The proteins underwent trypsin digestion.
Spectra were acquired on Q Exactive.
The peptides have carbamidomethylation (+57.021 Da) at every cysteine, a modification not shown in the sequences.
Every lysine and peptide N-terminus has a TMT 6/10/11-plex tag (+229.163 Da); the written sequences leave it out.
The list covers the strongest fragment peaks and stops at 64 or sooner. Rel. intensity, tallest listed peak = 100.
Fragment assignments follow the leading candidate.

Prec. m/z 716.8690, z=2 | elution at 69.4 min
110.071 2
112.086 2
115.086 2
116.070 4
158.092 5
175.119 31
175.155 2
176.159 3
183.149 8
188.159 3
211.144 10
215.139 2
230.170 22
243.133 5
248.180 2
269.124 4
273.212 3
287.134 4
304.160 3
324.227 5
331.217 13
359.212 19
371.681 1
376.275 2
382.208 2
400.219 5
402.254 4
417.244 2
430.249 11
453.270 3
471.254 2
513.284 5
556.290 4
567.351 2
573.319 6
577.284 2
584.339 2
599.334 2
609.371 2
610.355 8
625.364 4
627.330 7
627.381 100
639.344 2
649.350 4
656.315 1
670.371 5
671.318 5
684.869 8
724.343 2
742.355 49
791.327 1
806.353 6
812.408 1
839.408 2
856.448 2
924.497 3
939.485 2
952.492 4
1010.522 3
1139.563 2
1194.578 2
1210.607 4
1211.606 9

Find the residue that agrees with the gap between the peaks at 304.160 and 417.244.
Observed difference: 113.084. Matching residue: leucine or isoleucine (L/I). Residue mass: 113.084.

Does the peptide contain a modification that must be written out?
Yes, it is modified: oxidation on M3.

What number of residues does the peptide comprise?
It contains 10 residues.

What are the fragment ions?
175.119 y1
304.160 y2
417.244 y3
627.381 y5
856.448 y7
359.212 b1
430.249 b2
577.284 b3
806.353 b5
158.092 y1-17
287.134 y2-17
400.219 y3-17
609.371 y5-18
610.355 y5-17
939.485 y8-64
1010.522 y9-64
513.284 b3-64
627.330 b4-64
742.355 b5-64
839.408 b6-64
952.492 b7-64
331.217 a1
402.254 a2
684.869 parent-64^2+
183.149 int(PL-28)
211.144 int(PL)
215.139 int(LE-28)
243.133 int(LE)
324.227 int(PLL)
453.270 int(PLLE)
112.086 immonium R-17
230.170 cleaved tag

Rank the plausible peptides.
EAM[+15.9949]NDPLLER (confidence 99%)

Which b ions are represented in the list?
b1, b2, b3 and b5.